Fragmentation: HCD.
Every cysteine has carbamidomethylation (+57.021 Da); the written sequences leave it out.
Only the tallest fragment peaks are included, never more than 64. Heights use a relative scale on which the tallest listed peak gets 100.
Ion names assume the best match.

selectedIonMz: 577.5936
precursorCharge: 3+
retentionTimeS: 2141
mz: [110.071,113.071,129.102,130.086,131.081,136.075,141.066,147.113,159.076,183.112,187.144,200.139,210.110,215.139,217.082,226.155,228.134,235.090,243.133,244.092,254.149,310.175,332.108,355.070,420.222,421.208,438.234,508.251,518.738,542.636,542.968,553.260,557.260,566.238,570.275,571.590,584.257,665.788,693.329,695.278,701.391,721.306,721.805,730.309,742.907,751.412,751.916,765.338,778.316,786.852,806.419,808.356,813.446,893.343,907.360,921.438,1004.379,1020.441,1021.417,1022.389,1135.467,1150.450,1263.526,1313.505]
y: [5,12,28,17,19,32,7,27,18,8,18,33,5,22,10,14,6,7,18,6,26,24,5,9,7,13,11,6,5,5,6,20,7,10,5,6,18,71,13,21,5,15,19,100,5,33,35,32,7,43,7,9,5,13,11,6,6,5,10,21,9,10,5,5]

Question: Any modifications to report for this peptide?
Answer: None.

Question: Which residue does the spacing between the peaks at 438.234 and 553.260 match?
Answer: The spacing comes out at 115.026. That corresponds to aspartate (D), residue mass 115.027.

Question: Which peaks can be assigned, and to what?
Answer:
147.113: y1+ +K
310.175: y2+ +Y
438.234: y3+ +Q
553.260: y4+ +D
765.338: y6+ +PD
518.738: y8++ +RD
584.257: y9++ +M
665.788: y10++ +Y
730.309: y11++ +E
786.852: y12++ +I
159.076: b2+ +GT
129.102: y1-H2O+
130.086: y1-NH3+
420.222: y3-H2O+
421.208: y3-NH3+
721.306: y11-H2O++
141.066: b2-H2O+
254.149: b3-H2O+
131.081: a2+
571.590: precursor-H2O+++
187.144: internal TI-CO
215.139: internal TI
243.133: internal IE
244.092: internal DQ
566.238: internal YMRD
136.075: imm Y
721.805: y11-H2O++ M+1

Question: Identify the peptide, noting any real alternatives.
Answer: GTIEYMRDPDDQYK [very high, 99%]

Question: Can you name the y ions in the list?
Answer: y1, y2, y3, y4, y6, y8, y9, y10, y11 and y12.

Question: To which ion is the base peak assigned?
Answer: The signal at m/z 730.309 corresponds to y11++, namely the last 11 residues (EYMRDPDDQYK), charge 2+.

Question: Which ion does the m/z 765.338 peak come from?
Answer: That peak, m/z 765.338, is y6+: the last 6 residues (PDDQYK), charge 1+.